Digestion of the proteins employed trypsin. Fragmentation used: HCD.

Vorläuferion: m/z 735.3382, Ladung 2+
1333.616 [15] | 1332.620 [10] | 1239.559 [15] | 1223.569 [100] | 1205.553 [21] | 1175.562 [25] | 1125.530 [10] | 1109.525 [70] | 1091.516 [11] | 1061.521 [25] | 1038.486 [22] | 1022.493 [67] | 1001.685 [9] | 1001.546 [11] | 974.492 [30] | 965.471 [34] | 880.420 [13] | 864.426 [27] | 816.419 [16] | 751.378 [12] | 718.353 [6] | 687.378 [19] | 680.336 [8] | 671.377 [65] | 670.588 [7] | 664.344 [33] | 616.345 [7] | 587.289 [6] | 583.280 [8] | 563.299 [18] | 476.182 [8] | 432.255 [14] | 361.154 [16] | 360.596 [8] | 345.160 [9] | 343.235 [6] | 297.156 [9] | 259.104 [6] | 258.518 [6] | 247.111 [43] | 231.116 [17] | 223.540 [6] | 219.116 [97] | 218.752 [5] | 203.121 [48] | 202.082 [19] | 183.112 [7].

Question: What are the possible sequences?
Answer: {"M(+15.99)VNSGTEATMSAVR": "99%"}

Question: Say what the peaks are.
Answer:
183.11 b(2)-64
202.08 NS internal
219.12 a(2)
247.11 b(2)
259.10 NSG internal
297.16 b(3)-64
361.15 b(3)
432.26 y(4)
563.30 y(5)
664.34 y(6)
718.35 y(7)-17
864.43 y(8)
965.47 y(9)
1022.49 y(10)
1091.52 y(11)-18
1109.53 y(11)
1205.55 y(12)-18
1223.57 y(12)

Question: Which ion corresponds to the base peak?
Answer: It is y(12) at m/z 1223.569: the last 12 residues (NSGTEATMSAVR), charge 1+.